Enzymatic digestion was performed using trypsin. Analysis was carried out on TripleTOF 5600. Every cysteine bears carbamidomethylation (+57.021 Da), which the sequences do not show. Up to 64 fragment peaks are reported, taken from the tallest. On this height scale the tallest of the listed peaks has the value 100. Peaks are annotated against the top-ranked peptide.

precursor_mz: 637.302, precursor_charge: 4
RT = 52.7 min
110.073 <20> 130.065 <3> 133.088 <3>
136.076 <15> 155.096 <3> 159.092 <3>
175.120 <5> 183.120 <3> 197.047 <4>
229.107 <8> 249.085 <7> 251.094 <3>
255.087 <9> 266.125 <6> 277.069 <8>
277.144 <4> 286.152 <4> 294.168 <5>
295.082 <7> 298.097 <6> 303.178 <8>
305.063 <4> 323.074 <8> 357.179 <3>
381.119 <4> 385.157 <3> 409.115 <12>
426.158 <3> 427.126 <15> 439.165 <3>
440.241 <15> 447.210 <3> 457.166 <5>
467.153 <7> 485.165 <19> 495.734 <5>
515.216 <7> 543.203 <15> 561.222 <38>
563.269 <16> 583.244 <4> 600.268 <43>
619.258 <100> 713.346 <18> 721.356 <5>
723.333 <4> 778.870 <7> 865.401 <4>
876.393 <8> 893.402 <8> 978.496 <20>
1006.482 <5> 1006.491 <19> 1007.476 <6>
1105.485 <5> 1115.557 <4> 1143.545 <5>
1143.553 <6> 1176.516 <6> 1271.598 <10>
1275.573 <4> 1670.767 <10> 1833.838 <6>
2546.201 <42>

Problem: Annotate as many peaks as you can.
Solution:
ion	m/z
y1+	175.120
y2+	303.178
y3+	440.241
y4+	600.268
y5+	713.346
y5++	357.179
y7++	495.734
y8+	1105.485
y9+	1176.516
y10+	1275.573
b2+	294.168
b5+	563.269
b8+	893.402
b8++	447.210
b9+	1006.482
b10+	1143.545
b11+	1271.598
b13++	721.356
b14++	778.870
b15+	1670.767
b16+	1833.838
y2-NH3+	286.152
y4-NH3+	583.244
b2-NH3+	277.144
a8+	865.401
a9+	978.496
a10+	1115.557
precursor+	2546.201
CHQ internal	426.158
immonium H	110.073
immonium Y	136.076
immonium W	159.092

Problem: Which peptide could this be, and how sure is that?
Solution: HRGPDWSGLHQVADNYLCHQR (0.99)

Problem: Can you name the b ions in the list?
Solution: b2, b5, b8, b9, b10, b11, b13, b14, b15 and b16.

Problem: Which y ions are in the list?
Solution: y1, y2, y3, y4, y5, y7, y8, y9 and y10.

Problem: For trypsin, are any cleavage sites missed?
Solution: 1 (after R2).

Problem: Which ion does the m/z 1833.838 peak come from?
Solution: Peak m/z 1833.838 -> b16+: the first 16 residues (HRGPDWSGLHQVADNY), charge 1+.